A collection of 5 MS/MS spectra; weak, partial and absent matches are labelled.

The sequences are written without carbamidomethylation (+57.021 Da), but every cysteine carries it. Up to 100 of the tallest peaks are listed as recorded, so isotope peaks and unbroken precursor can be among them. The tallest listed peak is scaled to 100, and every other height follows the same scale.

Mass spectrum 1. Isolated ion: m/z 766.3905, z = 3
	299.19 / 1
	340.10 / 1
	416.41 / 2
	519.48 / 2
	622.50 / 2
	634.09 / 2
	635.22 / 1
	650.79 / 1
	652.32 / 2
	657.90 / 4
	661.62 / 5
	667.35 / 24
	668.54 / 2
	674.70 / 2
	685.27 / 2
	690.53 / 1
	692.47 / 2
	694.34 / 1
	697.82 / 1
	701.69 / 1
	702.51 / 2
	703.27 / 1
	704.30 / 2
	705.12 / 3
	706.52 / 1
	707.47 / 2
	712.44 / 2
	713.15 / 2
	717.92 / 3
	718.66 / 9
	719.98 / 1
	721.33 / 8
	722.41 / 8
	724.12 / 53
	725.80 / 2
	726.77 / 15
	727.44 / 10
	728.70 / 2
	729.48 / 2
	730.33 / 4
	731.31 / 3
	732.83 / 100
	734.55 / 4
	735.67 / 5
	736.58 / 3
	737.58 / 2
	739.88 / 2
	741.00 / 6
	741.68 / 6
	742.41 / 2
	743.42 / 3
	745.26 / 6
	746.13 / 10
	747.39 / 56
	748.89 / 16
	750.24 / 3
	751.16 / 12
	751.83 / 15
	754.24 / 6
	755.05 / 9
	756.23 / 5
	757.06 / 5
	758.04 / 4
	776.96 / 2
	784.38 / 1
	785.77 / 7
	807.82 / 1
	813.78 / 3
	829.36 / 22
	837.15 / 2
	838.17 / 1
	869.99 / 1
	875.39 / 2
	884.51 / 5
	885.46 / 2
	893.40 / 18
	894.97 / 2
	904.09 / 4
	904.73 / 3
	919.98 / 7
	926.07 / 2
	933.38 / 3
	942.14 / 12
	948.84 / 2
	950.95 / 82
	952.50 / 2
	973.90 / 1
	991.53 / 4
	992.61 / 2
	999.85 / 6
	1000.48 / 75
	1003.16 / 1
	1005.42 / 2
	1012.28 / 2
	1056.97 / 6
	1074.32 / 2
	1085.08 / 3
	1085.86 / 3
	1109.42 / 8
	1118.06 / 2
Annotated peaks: no ion series assigned
Peptide call: no reliable match

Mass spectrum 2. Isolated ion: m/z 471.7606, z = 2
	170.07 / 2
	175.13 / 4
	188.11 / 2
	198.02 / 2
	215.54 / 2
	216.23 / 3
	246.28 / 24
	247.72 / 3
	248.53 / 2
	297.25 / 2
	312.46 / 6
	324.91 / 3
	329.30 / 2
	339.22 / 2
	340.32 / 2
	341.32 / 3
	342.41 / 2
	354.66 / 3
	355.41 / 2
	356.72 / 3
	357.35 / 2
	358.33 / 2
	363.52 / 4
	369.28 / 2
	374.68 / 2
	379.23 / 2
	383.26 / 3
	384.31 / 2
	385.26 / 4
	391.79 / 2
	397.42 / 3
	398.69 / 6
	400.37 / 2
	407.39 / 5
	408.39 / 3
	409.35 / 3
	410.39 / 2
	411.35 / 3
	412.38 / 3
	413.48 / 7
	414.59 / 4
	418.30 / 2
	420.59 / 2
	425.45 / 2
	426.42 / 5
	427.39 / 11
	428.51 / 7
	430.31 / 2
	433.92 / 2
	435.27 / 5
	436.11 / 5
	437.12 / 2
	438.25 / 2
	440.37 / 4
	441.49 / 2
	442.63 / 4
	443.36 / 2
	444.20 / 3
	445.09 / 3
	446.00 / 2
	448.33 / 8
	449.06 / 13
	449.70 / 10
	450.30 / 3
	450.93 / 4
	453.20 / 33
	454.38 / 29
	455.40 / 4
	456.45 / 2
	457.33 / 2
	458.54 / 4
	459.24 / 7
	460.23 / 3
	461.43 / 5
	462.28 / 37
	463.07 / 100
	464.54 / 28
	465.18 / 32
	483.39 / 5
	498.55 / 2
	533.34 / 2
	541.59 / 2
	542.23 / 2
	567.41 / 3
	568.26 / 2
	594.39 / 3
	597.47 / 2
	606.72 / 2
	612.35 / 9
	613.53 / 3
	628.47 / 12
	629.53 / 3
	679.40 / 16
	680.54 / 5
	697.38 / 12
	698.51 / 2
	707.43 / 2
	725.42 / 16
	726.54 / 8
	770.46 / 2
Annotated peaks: no ion series assigned
Peptide call: unknown

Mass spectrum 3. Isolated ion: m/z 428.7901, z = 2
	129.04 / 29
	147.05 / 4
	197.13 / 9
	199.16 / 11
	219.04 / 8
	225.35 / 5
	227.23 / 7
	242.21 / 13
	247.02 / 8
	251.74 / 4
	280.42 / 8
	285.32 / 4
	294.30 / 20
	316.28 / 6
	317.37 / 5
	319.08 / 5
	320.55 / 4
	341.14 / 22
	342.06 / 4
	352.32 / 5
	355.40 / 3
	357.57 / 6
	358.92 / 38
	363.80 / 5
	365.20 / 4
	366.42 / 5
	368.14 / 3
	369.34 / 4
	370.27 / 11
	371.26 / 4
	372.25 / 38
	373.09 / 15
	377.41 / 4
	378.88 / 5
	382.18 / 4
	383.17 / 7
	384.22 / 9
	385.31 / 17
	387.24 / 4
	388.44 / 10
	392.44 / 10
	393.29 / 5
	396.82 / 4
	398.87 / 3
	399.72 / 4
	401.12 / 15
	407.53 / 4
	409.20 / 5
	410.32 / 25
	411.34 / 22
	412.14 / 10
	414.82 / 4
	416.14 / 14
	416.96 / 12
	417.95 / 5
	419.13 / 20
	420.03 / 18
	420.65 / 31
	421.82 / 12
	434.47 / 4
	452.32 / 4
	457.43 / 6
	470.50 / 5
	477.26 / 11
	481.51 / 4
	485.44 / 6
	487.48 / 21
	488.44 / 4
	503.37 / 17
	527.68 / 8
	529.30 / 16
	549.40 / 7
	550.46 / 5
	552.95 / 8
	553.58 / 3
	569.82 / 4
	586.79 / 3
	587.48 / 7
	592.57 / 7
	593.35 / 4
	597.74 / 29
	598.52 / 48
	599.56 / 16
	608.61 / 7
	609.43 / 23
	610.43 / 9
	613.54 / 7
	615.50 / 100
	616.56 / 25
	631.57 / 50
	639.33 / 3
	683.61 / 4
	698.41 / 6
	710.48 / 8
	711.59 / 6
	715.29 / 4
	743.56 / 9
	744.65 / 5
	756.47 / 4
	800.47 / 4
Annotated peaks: b2-NH3 at 225.35, b2 at 242.21, b3-H2O at 352.32, b3 at 370.27, b3 13C at 371.26, y7 2+ at 372.25, b4-NH3 at 410.32, y5 at 487.48, y5 13C at 488.44, y6 at 615.50, y6 13C at 616.56, b7 at 710.48, y7 at 743.56, y7 13C at 744.65
Peptide call: IKQGLGLK
How sure: moderate, 75%

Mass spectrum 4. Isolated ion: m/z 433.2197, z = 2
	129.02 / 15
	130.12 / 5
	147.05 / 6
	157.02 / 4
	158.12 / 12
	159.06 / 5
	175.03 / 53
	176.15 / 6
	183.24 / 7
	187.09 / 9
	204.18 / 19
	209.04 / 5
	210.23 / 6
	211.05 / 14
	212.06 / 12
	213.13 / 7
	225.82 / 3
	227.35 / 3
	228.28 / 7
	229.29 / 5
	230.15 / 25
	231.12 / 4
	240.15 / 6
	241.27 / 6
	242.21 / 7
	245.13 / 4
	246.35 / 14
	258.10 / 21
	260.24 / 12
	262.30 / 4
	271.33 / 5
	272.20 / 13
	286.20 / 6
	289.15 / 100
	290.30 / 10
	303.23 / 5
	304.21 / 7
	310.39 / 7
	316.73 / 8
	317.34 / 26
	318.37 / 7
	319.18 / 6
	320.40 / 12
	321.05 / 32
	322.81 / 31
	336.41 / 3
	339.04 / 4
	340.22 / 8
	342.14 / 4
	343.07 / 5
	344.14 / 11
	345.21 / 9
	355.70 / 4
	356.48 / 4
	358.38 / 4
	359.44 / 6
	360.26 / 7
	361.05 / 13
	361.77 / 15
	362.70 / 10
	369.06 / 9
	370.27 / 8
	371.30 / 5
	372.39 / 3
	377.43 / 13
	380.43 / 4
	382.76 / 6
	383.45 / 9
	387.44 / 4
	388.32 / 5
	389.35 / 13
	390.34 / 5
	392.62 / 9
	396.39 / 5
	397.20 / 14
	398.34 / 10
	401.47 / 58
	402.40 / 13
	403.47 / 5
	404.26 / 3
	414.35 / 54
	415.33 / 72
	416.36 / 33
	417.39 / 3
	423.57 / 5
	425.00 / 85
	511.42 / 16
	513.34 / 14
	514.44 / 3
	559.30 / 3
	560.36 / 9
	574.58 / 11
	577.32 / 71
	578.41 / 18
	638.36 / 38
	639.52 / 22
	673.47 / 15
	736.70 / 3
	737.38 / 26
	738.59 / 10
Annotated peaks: y1-NH3 at 158.12, y1 at 175.03, b2-H2O at 210.23, b2-NH3 at 211.05, b2 at 228.28, y2-NH3 at 272.20, y2 at 289.15, b5-H2O at 559.30, b5-NH3 at 560.36, b5 at 577.32, b5 13C at 578.41, y5 at 638.36, y6 at 737.38
Peptide call: KVSM(+15.99)DNR
How sure: moderate, 65%

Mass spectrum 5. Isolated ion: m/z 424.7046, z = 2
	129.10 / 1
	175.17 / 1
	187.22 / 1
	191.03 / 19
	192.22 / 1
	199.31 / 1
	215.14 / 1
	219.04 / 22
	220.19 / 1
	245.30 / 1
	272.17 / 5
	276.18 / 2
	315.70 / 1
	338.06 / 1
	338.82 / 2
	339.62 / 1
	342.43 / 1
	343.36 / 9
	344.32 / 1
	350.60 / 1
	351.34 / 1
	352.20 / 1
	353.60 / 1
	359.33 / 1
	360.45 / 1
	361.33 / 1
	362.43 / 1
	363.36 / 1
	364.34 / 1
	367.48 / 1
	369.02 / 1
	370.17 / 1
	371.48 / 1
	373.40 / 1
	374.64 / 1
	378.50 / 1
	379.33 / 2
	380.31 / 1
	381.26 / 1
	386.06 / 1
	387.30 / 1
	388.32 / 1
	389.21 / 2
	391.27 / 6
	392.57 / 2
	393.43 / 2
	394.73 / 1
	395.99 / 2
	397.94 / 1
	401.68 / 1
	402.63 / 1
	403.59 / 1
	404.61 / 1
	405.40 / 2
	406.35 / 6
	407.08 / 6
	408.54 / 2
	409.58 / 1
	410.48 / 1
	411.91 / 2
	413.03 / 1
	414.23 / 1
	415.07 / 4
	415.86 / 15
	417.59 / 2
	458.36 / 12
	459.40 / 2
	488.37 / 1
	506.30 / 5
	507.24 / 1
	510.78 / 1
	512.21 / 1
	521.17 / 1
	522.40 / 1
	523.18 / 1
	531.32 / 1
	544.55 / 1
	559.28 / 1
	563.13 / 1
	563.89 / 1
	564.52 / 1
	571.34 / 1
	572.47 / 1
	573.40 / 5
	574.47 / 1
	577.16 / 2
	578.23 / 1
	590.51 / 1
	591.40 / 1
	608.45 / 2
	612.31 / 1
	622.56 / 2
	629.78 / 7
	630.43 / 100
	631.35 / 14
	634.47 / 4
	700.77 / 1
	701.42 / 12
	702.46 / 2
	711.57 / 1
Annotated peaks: no ion series assigned
Peptide call: unknown

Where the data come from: The sample under study is from Mus musculus. Digested with trypsin. Instrument used: LTQ Orbitrap. MS2 resolution: low (0.5 m/z tolerance).